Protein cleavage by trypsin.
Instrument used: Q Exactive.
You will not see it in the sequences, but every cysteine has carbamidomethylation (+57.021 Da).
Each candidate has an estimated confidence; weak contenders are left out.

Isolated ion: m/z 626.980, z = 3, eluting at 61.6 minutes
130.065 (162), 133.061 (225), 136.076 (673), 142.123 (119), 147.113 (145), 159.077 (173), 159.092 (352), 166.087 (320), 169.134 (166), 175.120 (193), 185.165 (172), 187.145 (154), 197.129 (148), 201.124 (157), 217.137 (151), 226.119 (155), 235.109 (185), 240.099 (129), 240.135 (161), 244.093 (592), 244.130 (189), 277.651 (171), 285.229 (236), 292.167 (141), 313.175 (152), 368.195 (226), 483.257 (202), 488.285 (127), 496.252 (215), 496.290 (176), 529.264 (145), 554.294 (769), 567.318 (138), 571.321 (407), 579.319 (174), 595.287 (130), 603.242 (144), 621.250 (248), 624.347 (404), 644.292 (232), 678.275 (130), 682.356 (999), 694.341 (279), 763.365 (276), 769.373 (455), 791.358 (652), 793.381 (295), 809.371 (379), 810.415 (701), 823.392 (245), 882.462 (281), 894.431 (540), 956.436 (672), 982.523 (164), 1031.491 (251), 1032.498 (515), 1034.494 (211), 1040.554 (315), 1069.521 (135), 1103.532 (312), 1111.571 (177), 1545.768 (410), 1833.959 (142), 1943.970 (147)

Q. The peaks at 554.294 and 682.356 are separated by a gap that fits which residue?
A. A gap of 128.062 fits glutamine (Q), residue mass 128.059.

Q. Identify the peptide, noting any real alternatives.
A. {"N[Deamidated]AKPAAQQIFDDKDGLF": "95%"}

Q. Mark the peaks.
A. a2 = 159.077 | y1 = 166.087 | PAA internal = 240.135 | b6^2 = 277.651 | PAAQ internal = 368.195 | b5 = 483.257 | PAAQQ internal = 496.252 | b6 = 554.294 | y5 = 579.319 | b7 = 682.356 | y6 = 694.341 | b14-H2O^2 = 763.365 | y7-H2O = 791.358 | b8-NH3 = 793.381 | y7 = 809.371 | b8 = 810.415 | y16^2 = 882.462 | y8 = 956.436 | y9 = 1069.521